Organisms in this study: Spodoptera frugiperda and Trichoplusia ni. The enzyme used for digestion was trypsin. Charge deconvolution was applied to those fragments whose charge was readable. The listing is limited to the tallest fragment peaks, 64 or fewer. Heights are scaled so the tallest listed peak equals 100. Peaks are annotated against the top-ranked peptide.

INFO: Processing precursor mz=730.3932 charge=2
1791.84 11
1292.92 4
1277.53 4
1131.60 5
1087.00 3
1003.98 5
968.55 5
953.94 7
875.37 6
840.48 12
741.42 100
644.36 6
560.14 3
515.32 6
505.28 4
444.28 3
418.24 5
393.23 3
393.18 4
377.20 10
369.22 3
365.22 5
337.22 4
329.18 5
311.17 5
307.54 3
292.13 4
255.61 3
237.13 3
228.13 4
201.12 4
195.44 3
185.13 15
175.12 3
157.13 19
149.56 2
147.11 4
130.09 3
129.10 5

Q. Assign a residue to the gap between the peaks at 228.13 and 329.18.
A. Gap 101.05: threonine (T), residue mass 101.05.

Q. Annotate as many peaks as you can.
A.
129.10: y1-H2O
130.09: y1-NH3
147.11: y1
228.13: b3
292.13: int(YQ)
311.17: b4-H2O
329.18: b4
365.22: int(PGPI)
377.20: y3
393.18: int(TYQ)
644.36: y6
741.42: y7
840.48: y8
968.55: y9
1131.60: y10

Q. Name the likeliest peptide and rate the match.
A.
1) GGITYQVPGPITEK, 99%

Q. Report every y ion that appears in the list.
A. y1, y3, y6, y7, y8, y9 and y10.

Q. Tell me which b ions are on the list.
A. b3 and b4.